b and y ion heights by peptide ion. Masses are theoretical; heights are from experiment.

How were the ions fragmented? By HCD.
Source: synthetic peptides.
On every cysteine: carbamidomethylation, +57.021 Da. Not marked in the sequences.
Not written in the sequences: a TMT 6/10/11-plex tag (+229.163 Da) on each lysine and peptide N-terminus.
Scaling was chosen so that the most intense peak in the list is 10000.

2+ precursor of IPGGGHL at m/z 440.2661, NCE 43
132.102: 100 (y1)
269.161: 1500 (y2)
326.182: 200 (y3)
343.254: 10000 (b1)
383.204: 100 (y4)
440.225: 200 (y5)
440.307: 100 (b2)
497.328: 600 (b3)
537.278: 500 (y6)
554.350: 1400 (b4)
611.371: 2100 (b5)

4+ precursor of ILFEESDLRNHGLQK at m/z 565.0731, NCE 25
252.671: 1400 (y2^2)
309.213: 300 (y3^2)
337.724: 200 (y4^2)
343.254: 2700 (b1)
376.276: 7300 (y1)
398.914: 3501 (y8^3)
406.253: 400 (y5^2)
437.256: 200 (y9^3)
456.338: 6401 (b2)
463.274: 200 (y6^2)
466.267: 1000 (y10^3)
504.334: 10000 (y2)
509.281: 700 (y11^3)
528.617: 2100 (b11^3)
541.325: 800 (y7^2)
547.625: 4299 (b12^3)

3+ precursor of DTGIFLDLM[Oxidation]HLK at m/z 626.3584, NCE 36
313.713: 5498 (y3^2)
345.197: 700 (b1)
376.276: 7798 (y1)
387.231: 900 (y4^2)
443.773: 900 (y5^2)
446.245: 300 (b2)
489.360: 8701 (y2)
501.286: 400 (y6^2)
503.266: 1300 (b3)
616.350: 7300 (b4)
626.419: 5698 (y3)
694.858: 300 (b10^2)
763.419: 5801 (b5)
773.454: 600 (y4)
876.503: 1500 (b6)
991.530: 10000 (b7)
1001.565: 100 (y6)
1104.614: 2300 (b8)
1251.649: 900 (b9)

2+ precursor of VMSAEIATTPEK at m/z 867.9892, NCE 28
329.239: 4399 (b1)
376.276: 3301 (y1)
460.279: 2700 (b2)
505.318: 200 (y2)
547.311: 1700 (b3)
602.371: 10000 (y3)
618.348: 2000 (b4)
703.419: 2700 (y4)
747.391: 5000 (b5)
804.466: 2900 (y5)
860.475: 4800 (b6)
875.504: 4600 (y6)
931.512: 2800 (b7)
988.588: 1899 (y7)
1032.560: 1300 (b8)
1117.630: 1000 (y8)
1133.607: 1200 (b9)
1188.667: 600 (y9)
1275.699: 900 (y10)
1359.703: 500 (b11)
1406.740: 1100 (y11)

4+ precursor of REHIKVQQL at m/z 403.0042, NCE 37
132.102: 1500 (y1)
193.639: 300 (b1^2)
218.129: 400 (b3^3)
255.824: 100 (b4^3)
258.161: 1000 (b2^2)
326.690: 7002 (b3^2)
374.910: 10000 (b5^3)
383.232: 1200 (b4^2)
407.933: 4600 (b6^3)
450.619: 5801 (b7^3)
493.305: 800 (b8^3)
515.314: 300 (b2)
561.861: 900 (b5^2)
611.395: 400 (b6^2)
652.373: 400 (b3)
675.424: 200 (b7^2)
765.457: 200 (b4)

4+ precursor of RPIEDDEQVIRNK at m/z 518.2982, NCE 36
193.639: 1600 (b1^2)
298.708: 300 (b3^2)
323.714: 800 (y3^2)
363.229: 2000 (b4^2)
376.276: 3799 (y1)
380.256: 1100 (y4^2)
386.271: 800 (b1)
420.742: 7598 (b5^2)
478.256: 10000 (b6^2)
490.319: 4500 (y2)
493.819: 4399 (y6^2)
527.625: 600 (b11^3)
542.777: 5298 (b7^2)
558.340: 7100 (y7^2)
562.307: 800 (y12^3)
565.639: 800 (b12^3)
606.807: 9199 (b8^2)
615.854: 6401 (y8^2)
656.341: 4299 (b9^2)
673.367: 6099 (y9^2)
712.883: 700 (b10^2)
737.889: 4299 (y10^2)
794.431: 700 (y11^2)
842.957: 1899 (y12^2)
955.505: 500 (b6)
1084.547: 500 (b7)
1212.606: 700 (b8)

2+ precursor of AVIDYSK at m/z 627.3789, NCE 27
301.207: 300 (b1)
400.276: 400 (b2)
463.308: 100 (y2)
513.360: 200 (b3)
626.371: 700 (y3)
628.387: 10000 (b4)
741.398: 200 (y4)
854.482: 200 (y5)
953.551: 100 (y6)

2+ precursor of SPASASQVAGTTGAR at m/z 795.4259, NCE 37
175.119: 8599 (y1)
246.156: 500 (y2)
303.178: 1100 (y3)
317.202: 10000 (b1)
404.225: 1300 (y4)
414.255: 400 (b2)
474.249: 400 (y10^2)
485.292: 2000 (b3)
505.273: 600 (y5)
562.294: 1899 (y6)
572.324: 2800 (b4)
633.331: 2600 (y7)
643.361: 2600 (b5)
730.393: 2300 (b6)
732.400: 1600 (y8)
858.452: 5298 (b7)
860.458: 1000 (y9)
947.490: 2100 (y10)
957.520: 2900 (b8)
1018.528: 1899 (y11)
1028.557: 900 (b9)
1085.579: 1899 (b10)
1105.560: 2900 (y12)
1176.597: 2000 (y13)
1186.627: 400 (b11)
1273.650: 8101 (y14)

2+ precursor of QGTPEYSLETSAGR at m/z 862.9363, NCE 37
175.119: 10000 (y1)
232.140: 700 (y2)
303.178: 900 (y3)
358.229: 6699 (b1)
390.210: 1200 (y4)
415.250: 4800 (b2)
491.257: 4700 (y5)
516.298: 8599 (b3)
620.300: 800 (y6)
733.384: 900 (y7)
742.393: 3701 (b5)
820.416: 1700 (y8)
905.457: 1899 (b6)
983.479: 3101 (y9)
992.489: 4500 (b7)
1105.573: 1000 (b8)
1112.522: 600 (y10)
1209.575: 8398 (y11)
1234.615: 1300 (b9)
1310.622: 700 (y12)
1367.644: 3201 (y13)
1550.754: 2100 (b13)

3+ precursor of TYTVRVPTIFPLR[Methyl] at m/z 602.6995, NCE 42
189.135: 10000 (y1)
331.218: 1700 (b1)
399.271: 1700 (y3)
425.753: 3799 (b5^2)
429.266: 400 (y7^2)
475.287: 300 (b6^2)
494.281: 2700 (b2)
546.340: 1801 (y4)
574.337: 1899 (b8^2)
595.329: 4399 (b3)
630.879: 2600 (b9^2)
659.424: 1300 (y5)
694.397: 1700 (b4)
704.414: 1700 (b10^2)
738.440: 500 (y12^2)
752.940: 500 (b11^2)
760.472: 1300 (y6)
809.482: 300 (b12^2)
857.524: 5000 (y7)
956.593: 1000 (y8)

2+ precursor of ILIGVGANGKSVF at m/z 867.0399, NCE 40
343.254: 10000 (b1)
456.338: 8599 (b2)
569.422: 2600 (b3)
626.444: 3000 (b4)
691.450: 600 (b10^2)
709.445: 1000 (y4)
725.512: 1000 (b5)
734.966: 500 (b11^2)
766.466: 1000 (y5)
782.534: 900 (b6)
784.500: 100 (b12^2)
853.571: 300 (b7)
880.509: 600 (y6)
951.546: 400 (y7)
967.614: 400 (b8)
1008.568: 1400 (y8)
1024.635: 200 (b9)
1107.636: 200 (y9)
1164.657: 1300 (y10)
1277.741: 600 (y11)
1390.826: 400 (y12)

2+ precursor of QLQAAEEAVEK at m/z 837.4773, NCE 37
358.229: 10000 (b1)
376.276: 5498 (y1)
471.313: 4700 (b2)
505.318: 3999 (y2)
599.371: 6099 (b3)
604.387: 2200 (y3)
670.409: 3601 (b4)
675.424: 2700 (y4)
741.446: 2500 (b5)
804.466: 1899 (y5)
870.488: 2100 (b6)
933.509: 1600 (y6)
999.531: 2700 (b7)
1004.546: 2200 (y7)
1070.568: 2500 (b8)
1075.583: 2400 (y8)
1169.636: 1300 (b9)
1203.642: 1200 (y9)
1298.679: 900 (b10)
1316.726: 1600 (y10)